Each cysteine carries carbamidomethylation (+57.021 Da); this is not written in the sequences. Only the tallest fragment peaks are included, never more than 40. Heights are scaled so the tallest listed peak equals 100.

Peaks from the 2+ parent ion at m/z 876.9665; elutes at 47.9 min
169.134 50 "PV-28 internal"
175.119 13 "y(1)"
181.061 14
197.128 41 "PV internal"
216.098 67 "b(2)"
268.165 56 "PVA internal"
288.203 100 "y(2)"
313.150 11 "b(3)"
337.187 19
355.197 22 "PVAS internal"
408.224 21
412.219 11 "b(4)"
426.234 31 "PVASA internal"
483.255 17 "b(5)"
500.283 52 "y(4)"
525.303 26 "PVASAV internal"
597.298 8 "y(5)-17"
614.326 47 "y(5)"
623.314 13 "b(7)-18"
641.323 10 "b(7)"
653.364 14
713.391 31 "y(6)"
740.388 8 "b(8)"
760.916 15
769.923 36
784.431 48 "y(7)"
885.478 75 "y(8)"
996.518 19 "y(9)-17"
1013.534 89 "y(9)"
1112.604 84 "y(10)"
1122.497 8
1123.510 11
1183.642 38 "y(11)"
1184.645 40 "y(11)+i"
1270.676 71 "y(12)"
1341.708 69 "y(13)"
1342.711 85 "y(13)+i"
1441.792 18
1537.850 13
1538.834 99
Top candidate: SQPVASAVQTAVNPDLR 99%
Modified residues: none
Formula: C74H125N23O26
Calculated mass: 1751.9166 Da
Intensity explained: 82%
Bond coverage: 14 of 16
Protein: Uncharacterized protein (SMACR_03292, A0A8S8ZXW7)

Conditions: Source species: Sordaria macrospora. The sample: strain: R19027 (wild type); genotype: wild type; genome: PRJNA391581; material: mycelium; time: 7 days; medium: BMM liquid medium; method: trypsin digestion, pH 8. Proteins were cut into peptides with trypsin.